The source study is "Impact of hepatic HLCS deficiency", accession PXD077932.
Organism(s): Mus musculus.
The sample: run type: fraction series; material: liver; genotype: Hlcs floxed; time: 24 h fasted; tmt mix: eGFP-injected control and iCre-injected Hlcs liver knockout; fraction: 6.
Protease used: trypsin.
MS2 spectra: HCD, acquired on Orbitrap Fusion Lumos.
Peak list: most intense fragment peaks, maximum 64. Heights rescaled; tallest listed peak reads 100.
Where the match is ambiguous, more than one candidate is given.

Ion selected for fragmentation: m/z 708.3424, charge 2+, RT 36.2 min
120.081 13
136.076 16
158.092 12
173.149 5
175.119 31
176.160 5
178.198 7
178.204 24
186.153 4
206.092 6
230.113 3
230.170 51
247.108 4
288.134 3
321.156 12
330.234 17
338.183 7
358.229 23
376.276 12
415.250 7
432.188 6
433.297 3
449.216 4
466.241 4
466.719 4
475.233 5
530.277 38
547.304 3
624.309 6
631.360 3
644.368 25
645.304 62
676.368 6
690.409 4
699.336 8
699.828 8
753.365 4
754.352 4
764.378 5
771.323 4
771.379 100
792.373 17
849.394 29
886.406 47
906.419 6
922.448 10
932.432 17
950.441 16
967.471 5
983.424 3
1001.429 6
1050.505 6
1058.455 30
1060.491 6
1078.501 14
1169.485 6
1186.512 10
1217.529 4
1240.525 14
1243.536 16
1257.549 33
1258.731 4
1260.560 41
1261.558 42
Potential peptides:
* [TMT6plex]-QGN[Deamidated]DFGTQYR [99%]
PTMs: a TMT 6/10/11-plex tag on the N-terminus and deamidation on N3
Formula: C58[13C]4H91N16[15N]O21
Matched intensity: 67%
Backbone bonds with an ion: 9 of 9
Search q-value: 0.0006
Protein match: Mitochondrial peptide methionine sulfoxide reductase (Msra, Q9D6Y7)
Protein positions: 147-156
Organism: Mus musculus
Neutral mass: 1414.670 Da
Residues whose order the peaks leave open: none
Interpreted peaks: 120.081 F immonium; 136.076 Y immonium; 158.092 y1-NH3; 175.119 y1; 230.113 int TQ; 230.170 intact tag; 321.156 y2-NH3; 330.234 a1; 338.183 y2; 358.229 b1; 415.250 b2; 449.216 y3-NH3; 466.241 y3; 530.277 b3; 624.309 y5; 645.304 b4; 699.336 prec-H2O^2; 699.828 prec-NH3^2; 753.365 y6-H2O; 754.352 y6-NH3; 764.378 a5; 771.379 y6; 792.373 b5; 849.394 b6; 886.406 y7; 922.448 a7; 932.432 b7-H2O; 950.441 b7; 983.424 y8-H2O; 1001.429 y8; 1050.505 a8; 1058.455 y9; 1060.491 b8-H2O; 1078.501 b8